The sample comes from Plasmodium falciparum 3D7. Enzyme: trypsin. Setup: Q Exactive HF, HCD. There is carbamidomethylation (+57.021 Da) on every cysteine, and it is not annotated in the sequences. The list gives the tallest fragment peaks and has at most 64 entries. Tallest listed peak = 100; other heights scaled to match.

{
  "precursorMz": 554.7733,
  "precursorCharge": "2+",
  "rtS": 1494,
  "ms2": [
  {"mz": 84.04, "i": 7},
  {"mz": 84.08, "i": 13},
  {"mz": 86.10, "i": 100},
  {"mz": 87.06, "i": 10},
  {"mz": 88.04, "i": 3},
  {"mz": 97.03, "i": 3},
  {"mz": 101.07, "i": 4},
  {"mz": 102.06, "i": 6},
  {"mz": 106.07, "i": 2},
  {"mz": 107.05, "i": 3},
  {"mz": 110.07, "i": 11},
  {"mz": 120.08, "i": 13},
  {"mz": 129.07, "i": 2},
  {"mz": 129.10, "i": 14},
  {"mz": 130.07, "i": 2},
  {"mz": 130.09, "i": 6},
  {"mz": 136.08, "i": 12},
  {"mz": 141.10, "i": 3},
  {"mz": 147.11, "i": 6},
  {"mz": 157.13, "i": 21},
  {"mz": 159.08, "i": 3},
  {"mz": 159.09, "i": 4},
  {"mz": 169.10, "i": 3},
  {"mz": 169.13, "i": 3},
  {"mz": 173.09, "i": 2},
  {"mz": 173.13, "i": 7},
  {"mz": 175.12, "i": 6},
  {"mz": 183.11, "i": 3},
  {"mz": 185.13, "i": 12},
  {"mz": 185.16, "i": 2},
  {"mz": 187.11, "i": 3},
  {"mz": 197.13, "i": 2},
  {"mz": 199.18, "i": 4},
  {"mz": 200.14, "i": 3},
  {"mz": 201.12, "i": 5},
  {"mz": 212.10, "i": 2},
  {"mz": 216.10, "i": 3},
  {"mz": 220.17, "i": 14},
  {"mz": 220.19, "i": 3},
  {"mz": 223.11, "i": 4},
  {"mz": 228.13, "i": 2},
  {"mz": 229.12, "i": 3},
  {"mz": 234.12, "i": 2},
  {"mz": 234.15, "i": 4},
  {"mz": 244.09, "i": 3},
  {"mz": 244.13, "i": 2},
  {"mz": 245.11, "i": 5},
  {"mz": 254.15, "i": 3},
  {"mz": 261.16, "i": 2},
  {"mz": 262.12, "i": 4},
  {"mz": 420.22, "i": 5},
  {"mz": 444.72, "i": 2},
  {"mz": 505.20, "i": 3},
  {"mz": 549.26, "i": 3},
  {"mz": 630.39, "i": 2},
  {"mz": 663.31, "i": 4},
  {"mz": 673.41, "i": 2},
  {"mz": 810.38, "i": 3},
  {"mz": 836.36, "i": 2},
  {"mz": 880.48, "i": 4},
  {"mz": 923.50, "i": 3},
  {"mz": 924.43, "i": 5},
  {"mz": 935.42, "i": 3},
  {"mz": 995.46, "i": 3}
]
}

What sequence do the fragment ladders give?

The precursor is at m/z 554.7733, its charge is 2+, and its neutral mass is 1107.532 Da.

y ions read from the C-terminal end; the starting point is water plus a proton (19.018):
y1 147.11: +128.09 = K
y2 234.15: +87.04 = S
y3 420.22: +186.07 = W
y4 549.26: +129.04 = E
y5 663.31: +114.05 = N
y6 810.38: +147.07 = F
y7 924.43: +114.05 = N
y8 995.46: +71.03 = A
Step from the last y ion to MH+: 113.08 = L/I

The matched peptide is LANFNEWSK, calculated mass 1107.535 Da. Telling L from I takes more than these masses.

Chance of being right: 99%
Identified fragments:
86.10	Imm-L/I
157.13	a2
129.10	y1-H2O
120.08	Imm-F
84.08	Imm-K-NH3
185.13	b2
87.06	Imm-N
84.04	Imm-E-H2O
147.11	y1
130.09	y1-NH3
102.06	Imm-E
924.43	y7
420.22	y3
663.31	y5
234.15	y2
159.09	Imm-W
262.12	internal-NF
244.09	internal-NE
995.46	y8
505.20	internal-NFNE
216.10	internal-NE-CO
810.38	y6
549.26	y4
234.12	internal-NF-CO